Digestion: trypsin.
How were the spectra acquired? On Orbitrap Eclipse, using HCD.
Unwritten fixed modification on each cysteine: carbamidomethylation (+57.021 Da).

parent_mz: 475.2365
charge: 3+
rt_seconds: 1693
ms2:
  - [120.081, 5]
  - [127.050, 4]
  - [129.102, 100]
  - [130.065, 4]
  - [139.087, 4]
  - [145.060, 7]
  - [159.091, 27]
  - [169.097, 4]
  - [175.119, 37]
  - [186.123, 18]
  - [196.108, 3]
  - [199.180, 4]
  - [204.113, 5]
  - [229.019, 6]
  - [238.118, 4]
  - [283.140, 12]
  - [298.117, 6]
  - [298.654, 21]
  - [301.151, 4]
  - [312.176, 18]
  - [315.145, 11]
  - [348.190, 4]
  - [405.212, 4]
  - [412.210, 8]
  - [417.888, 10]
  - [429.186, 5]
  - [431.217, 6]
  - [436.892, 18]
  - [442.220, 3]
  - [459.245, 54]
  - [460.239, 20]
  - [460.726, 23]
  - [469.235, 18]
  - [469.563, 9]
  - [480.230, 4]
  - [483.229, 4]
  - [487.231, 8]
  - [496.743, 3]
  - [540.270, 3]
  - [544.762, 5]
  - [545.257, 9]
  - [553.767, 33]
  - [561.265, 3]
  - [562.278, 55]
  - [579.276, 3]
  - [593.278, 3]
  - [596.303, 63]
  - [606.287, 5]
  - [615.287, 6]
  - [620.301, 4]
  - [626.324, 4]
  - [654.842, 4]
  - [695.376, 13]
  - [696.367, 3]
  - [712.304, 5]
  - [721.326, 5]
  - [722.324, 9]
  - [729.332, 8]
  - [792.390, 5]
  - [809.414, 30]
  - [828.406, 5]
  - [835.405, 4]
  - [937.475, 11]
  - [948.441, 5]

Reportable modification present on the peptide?
No.

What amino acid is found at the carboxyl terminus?
R, that is, arginine.

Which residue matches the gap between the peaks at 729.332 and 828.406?
The gap amounts to 99.074; the matching residue is valine (V) at residue mass 99.068.

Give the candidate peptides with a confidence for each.
DGKWQNVHFHR
Conf.: very strong

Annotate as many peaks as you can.
175.119 -> y_1; 312.176 -> y_2; 459.245 -> y_3; 596.303 -> y_4; 298.654 -> y_4++; 695.376 -> y_5; 348.190 -> y_5++; 809.414 -> y_6; 405.212 -> y_6++; 937.475 -> y_7; 469.235 -> y_7++; 562.278 -> y_8++; 626.324 -> y_9++; 417.888 -> y_9+++; 654.842 -> y_10++; 436.892 -> y_10+++; 301.151 -> b_3; 487.231 -> b_4; 615.287 -> b_5; 729.332 -> b_6; 828.406 -> b_7; 483.229 -> b_8++; 442.220 -> y_3-NH3; 579.276 -> y_4-NH3; 792.390 -> y_6-NH3; 460.726 -> y_7-NH3++; 553.767 -> y_8-NH3++; 283.140 -> b_3-H2O; 712.304 -> b_6-NH3; 948.441 -> b_8-NH3; 145.060 -> a_2; 469.563 -> prec-NH3+++; 186.123 -> internal GK; 315.145 -> internal WQ; 429.186 -> internal WQN; 120.081 -> imm F; 159.091 -> imm W